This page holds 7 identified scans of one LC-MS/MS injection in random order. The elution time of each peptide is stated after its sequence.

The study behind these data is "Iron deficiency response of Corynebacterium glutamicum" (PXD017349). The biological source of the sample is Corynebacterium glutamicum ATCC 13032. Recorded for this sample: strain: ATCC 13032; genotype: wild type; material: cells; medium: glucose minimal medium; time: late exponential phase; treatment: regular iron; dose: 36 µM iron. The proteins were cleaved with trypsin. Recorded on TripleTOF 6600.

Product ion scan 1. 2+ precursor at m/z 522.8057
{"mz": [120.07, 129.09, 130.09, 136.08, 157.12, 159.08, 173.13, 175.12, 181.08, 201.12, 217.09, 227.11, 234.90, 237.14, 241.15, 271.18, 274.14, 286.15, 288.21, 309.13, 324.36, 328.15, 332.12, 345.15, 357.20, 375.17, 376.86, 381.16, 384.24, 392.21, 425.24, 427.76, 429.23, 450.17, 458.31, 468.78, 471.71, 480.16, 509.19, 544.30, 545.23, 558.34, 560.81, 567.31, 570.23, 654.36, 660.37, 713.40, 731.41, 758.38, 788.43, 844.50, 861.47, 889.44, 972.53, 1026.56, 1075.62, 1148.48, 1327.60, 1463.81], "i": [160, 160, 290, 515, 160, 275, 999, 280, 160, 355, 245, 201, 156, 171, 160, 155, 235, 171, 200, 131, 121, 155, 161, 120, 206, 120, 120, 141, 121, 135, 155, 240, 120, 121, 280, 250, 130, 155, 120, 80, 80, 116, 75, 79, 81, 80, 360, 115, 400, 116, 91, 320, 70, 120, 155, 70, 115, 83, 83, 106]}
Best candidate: SLLASDAVLR, probability 0.99
Peak assignments: 175.12 y1, 288.21 y2, 458.31 y4, 660.37 y6, 731.41 y7, 844.50 y8, 201.12 b2, 271.18 y2-NH3, 713.40 y7-H2O, 357.20 y7-H2O++, 173.13 a2
RT (min): 55.1

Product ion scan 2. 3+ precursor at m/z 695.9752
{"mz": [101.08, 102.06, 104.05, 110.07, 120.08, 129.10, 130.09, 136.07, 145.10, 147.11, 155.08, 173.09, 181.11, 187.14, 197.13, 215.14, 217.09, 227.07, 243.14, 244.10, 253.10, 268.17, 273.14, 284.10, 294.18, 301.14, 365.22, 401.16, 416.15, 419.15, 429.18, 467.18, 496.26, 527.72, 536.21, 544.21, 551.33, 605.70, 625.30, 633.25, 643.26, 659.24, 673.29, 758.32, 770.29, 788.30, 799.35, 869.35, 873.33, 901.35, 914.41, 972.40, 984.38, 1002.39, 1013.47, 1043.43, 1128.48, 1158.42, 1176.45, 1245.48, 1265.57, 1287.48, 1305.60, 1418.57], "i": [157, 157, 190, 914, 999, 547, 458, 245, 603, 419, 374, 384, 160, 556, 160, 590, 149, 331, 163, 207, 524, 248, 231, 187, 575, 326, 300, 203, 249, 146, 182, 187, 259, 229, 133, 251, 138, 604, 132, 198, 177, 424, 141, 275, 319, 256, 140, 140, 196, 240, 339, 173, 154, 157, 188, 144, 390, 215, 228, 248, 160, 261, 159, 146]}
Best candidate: ATLEDGAYHDVDSSEMAFK, probability 0.99
Peak assignments: 147.11 y1, 294.18 y2, 365.22 y3, 496.26 y4, 625.30 y5, 799.35 y7, 914.41 y8, 1013.47 y9, 1128.48 y10, 1265.57 y11, 173.09 b2, 129.10 y1-H2O, 130.09 y1-NH3, 155.08 b2-H2O, 268.17 b3-H2O, 145.10 a2, 244.10 int(DGA), 102.06 imm E, 104.05 imm M, 110.07 imm H, 120.08 imm F, 136.07 imm Y
RT (min): 54.9

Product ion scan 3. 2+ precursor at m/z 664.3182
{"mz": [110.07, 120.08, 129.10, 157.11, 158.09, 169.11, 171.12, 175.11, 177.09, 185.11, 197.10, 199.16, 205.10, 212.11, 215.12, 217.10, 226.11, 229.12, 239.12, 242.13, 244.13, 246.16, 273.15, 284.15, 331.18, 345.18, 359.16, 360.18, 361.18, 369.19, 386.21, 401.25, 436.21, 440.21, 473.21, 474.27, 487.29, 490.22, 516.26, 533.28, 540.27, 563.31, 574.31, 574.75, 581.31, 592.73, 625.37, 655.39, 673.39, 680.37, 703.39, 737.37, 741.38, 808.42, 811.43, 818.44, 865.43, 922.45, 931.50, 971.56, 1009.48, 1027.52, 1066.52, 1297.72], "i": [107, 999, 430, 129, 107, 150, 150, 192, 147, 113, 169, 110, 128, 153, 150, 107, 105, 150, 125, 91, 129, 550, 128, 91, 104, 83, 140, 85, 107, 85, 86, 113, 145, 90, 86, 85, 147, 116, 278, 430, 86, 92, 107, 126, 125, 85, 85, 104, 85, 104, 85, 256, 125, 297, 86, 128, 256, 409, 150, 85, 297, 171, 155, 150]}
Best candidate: GGFGSGGAGFPGGFR, probability 0.90
Peak assignments: 533.28 y5, 737.37 y7, 369.19 y7++, 808.42 y8, 865.43 y9, 922.45 y10, 1009.48 y11, 157.11 y1-H2O, 158.09 y1-NH3, 516.26 y5-NH3, 120.08 imm F
RT (min): 59.7

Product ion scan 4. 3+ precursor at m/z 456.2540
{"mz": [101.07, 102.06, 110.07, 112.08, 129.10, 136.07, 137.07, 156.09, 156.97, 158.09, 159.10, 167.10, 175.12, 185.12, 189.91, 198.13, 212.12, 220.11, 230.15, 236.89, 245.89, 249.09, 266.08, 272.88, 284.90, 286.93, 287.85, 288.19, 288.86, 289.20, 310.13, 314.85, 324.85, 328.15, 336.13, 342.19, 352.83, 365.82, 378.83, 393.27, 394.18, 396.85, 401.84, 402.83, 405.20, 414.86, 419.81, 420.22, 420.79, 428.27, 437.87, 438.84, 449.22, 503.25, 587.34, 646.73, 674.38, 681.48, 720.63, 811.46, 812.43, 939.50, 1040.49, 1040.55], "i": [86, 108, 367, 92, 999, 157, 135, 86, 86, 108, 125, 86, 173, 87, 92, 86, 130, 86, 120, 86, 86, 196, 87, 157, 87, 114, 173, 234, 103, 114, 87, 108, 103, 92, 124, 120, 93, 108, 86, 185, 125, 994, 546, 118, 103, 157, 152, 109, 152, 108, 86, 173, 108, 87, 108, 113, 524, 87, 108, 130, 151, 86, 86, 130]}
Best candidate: TKPTQHSVAELR, probability 0.98
Peak assignments: 175.12 y1, 587.34 y5, 674.38 y6, 939.50 y8, 1040.55 y9, 230.15 b2, 158.09 y1-NH3, 101.07 imm Q, 110.07 imm H
RT (min): 14.1

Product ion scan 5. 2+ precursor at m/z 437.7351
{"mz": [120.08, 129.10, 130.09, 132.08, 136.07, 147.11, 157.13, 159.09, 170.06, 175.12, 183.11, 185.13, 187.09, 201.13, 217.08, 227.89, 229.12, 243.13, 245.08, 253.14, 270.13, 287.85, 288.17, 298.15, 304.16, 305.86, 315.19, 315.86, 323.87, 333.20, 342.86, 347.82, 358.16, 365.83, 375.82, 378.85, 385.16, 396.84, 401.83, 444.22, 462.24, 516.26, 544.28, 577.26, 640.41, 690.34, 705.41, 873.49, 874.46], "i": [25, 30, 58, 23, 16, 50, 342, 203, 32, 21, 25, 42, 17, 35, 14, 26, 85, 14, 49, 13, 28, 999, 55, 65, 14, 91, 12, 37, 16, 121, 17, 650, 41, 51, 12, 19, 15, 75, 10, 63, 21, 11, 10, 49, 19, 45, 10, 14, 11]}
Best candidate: AILDEWK, probability 0.99
Peak assignments: 147.11 y1, 333.20 y2, 462.24 y3, 577.26 y4, 690.34 y5, 185.13 b2, 129.10 y1-H2O, 130.09 y1-NH3, 444.22 y3-H2O, 157.13 a2, 358.16 int(LDE), 159.09 imm W
RT (min): 51.1

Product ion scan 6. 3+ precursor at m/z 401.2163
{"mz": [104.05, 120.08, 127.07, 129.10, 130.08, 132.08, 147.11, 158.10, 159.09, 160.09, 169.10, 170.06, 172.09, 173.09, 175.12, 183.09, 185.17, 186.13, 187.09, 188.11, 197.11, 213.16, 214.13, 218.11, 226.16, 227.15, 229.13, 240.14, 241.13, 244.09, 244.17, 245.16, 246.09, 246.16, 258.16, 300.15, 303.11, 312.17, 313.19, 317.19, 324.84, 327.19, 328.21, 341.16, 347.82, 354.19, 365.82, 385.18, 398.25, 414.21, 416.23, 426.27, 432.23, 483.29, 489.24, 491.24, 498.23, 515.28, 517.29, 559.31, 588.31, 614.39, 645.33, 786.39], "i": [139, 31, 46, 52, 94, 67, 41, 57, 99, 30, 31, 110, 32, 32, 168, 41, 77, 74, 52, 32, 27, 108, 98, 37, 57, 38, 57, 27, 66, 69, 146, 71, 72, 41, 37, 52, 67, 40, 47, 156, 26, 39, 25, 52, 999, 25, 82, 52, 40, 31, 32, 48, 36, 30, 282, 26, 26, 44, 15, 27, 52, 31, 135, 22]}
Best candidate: IVVNMGVGDAAR, probability 0.99
Peak assignments: 175.12 y1, 317.19 y3, 489.24 y5, 588.31 y6, 645.33 y7, 213.16 b2, 426.27 b4, 229.13 y2-NH3, 414.21 y4-H2O, 185.17 a2, 303.11 int(NMG), 313.19 int(VVN), 104.05 imm M
RT (min): 44.5

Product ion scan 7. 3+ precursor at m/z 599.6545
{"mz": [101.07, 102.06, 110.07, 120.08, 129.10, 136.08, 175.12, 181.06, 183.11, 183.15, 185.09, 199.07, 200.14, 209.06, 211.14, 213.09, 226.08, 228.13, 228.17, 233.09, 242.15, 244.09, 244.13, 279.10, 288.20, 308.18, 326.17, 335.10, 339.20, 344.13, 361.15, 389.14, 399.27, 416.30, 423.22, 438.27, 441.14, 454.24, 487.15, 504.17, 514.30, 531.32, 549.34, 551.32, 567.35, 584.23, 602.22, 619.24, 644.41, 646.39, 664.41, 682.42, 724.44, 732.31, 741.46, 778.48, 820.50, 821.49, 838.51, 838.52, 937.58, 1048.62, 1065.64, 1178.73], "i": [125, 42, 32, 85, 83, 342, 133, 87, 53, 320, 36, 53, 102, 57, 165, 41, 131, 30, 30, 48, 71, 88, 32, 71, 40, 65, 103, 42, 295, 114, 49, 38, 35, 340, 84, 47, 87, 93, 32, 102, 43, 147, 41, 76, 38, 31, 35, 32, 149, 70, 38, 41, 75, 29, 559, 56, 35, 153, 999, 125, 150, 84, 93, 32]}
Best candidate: ENYDPIQVPPLDKLR, probability 0.99
Peak assignments: 175.12 y1, 288.20 y2, 416.30 y3, 531.32 y4, 644.41 y5, 741.46 y6, 838.52 y7, 937.58 y8, 1065.64 y9, 1178.73 y10, 244.09 b2, 619.24 b5, 732.31 b6, 399.27 y3-NH3, 200.14 y3-NH3++, 514.30 y4-NH3, 724.44 y6-NH3, 820.50 y7-H2O, 821.49 y7-NH3, 1048.62 y9-NH3, 226.08 b2-H2O, 389.14 b3-H2O, 504.17 b4-H2O, 602.22 b5-NH3, 102.06 a1, 183.15 int(PI-CO), 185.09 int(DP-CO), 211.14 int(PI), 213.09 int(DP), 228.13 int(QV), 242.15 int(IQ), 244.13 int(DK), 279.10 int(YD), 326.17 int(DPI), 339.20 int(PIQ), 423.22 int(PPLD), 438.27 int(PIQV), 551.32 int(PPLDK), 567.35 int(PLDKL), 664.41 int(PPLDKL), 101.07 imm Q, 136.08 imm Y
RT (min): 70.5